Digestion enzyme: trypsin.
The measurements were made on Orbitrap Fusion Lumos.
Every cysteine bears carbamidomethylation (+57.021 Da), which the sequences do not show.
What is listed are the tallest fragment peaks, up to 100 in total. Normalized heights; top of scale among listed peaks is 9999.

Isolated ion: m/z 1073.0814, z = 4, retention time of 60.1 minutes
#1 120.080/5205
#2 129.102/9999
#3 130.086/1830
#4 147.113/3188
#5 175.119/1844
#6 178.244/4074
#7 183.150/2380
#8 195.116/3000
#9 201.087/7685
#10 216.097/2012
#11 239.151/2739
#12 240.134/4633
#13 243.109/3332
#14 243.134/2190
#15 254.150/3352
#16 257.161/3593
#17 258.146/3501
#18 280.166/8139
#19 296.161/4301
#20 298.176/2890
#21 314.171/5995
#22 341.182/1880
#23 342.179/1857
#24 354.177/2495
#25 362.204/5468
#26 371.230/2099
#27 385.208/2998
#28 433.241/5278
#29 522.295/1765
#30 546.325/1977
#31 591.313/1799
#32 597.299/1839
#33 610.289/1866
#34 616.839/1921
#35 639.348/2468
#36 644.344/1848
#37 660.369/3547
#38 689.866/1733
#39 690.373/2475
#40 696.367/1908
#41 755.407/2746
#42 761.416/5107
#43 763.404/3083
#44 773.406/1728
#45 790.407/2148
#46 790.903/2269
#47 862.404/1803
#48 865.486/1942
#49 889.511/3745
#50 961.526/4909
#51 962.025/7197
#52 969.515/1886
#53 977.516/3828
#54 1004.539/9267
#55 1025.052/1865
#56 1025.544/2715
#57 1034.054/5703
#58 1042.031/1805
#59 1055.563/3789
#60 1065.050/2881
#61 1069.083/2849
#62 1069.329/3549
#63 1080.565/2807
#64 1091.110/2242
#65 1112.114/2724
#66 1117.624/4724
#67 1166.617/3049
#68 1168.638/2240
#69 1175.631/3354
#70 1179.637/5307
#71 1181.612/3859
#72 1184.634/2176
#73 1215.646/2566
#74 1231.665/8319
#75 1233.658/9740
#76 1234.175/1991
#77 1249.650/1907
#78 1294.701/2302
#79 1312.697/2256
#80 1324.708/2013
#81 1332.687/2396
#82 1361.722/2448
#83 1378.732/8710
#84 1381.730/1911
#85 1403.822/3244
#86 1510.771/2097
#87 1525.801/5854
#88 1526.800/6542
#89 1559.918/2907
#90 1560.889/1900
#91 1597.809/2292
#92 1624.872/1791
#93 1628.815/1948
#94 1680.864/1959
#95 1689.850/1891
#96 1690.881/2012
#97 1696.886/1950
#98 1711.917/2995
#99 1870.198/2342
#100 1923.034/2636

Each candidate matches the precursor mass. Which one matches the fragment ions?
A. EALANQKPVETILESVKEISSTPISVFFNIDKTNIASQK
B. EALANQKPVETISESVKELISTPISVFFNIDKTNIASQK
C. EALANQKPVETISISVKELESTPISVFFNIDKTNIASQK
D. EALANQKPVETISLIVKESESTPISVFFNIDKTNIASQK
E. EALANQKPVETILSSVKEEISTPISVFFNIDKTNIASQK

B
Count the b and y ions that match: 28 for A, 35 for B, 29 for C, 28 for D and 31 for E.

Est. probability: 99%
Matched peaks: {"y1": 147.113, "y3": 362.204, "y4": 433.241, "y5": 546.325, "y6": 660.369, "y7": 761.416, "y8": 889.511, "y9": 1004.539, "y10": 1117.624, "y11": 1231.665, "y12": 1378.732, "y12^2+": 689.866, "y13": 1525.801, "y13^2+": 763.404, "y14": 1624.872, "y15": 1711.917, "y17^2+": 961.526, "y19^2+": 1055.563, "y20^2+": 1112.114, "y21^2+": 1168.638, "b2": 201.087, "b3": 314.171, "b4": 385.208, "b7": 755.407, "b10": 1080.565, "b11": 1181.612, "b11^2+": 591.313, "b12": 1294.701, "b13": 1381.730, "b14": 1510.771, "b15": 1597.809, "b16": 1696.886, "b18^2+": 977.516, "b19^2+": 1034.054, "b22^2+": 1184.634, "y1-H2O": 129.102, "y1-NH3": 130.086, "y2-H2O": 257.161, "y2-NH3": 258.146, "b3-H2O": 296.161, "b6-NH3": 610.289, "b15-H2O^2+": 790.407, "b19-H2O^2+": 1025.052, "b19-NH3^2+": 1025.544, "b22-H2O^2+": 1175.631, "b25-NH3^2+": 1324.708, "int TN": 216.097, "int NQ": 243.109, "int EL": 243.134, "int PIS-H2O": 280.166, "int PIS": 298.176, "int KEL": 371.230, "F immonium": 120.080, "y12^2+ isotope": 690.373, "b15-H2O^2+ isotope": 790.903, "y17^2+ isotope": 962.025, "y13 isotope": 1526.800}